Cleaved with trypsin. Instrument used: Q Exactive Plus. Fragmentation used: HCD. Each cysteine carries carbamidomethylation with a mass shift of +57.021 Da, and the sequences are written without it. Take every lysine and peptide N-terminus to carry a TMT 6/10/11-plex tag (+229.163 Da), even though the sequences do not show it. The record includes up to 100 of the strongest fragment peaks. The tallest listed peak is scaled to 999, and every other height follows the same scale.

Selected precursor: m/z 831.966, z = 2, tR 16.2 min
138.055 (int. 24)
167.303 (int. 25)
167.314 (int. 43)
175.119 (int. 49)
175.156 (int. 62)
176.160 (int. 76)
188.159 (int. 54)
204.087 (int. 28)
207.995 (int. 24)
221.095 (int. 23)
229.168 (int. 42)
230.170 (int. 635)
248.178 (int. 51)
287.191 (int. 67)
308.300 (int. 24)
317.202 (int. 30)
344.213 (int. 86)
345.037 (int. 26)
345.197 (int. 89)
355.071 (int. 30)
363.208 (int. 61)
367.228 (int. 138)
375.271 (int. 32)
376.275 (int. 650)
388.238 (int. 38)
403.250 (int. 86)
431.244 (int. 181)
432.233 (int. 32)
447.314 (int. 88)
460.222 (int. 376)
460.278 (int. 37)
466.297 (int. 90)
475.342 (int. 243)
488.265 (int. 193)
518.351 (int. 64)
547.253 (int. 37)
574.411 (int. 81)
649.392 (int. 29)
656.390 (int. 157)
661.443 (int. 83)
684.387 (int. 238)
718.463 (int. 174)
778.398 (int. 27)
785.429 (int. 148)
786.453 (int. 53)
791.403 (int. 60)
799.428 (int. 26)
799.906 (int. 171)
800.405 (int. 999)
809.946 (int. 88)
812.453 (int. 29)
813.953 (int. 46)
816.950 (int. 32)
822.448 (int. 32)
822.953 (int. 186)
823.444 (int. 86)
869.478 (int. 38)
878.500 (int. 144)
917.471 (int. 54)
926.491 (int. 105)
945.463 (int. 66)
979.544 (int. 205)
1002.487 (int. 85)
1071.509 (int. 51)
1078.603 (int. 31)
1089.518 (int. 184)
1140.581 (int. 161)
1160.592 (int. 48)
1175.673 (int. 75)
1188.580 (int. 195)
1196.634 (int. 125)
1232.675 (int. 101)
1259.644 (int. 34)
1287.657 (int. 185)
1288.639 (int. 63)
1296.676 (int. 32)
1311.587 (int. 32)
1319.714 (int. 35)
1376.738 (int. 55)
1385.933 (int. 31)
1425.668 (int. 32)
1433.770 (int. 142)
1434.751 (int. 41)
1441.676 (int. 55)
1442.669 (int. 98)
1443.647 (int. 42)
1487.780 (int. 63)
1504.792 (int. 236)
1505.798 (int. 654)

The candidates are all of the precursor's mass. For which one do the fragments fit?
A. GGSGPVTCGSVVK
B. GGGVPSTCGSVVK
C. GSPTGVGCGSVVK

GGSGPVTCGSVVK, choice A. Matches among the b and y ions: 23 for A, 18 for B and 14 for C.

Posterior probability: 0.99
Peak identities: tag ion 230.170 | b1 287.191 | b2 344.213 | y1 376.275 | a3 403.250 | b3 431.244 | y2 475.342 | b4 488.265 | y3 574.411 | a6 656.390 | y4 661.443 | b6 684.387 | y5 718.463 | b7 785.429 | precursor-H2O^2 822.953 | precursor-NH3^2 823.444 | y6 878.500 | a8 917.471 | b8 945.463 | y7 979.544 | b9 1002.487 | b10-H2O 1071.509 | y8 1078.603 | b10 1089.518 | a11 1160.592 | y9 1175.673 | b11 1188.580 | y10 1232.675 | b12 1287.657 | y11 1319.714 | y12 1376.738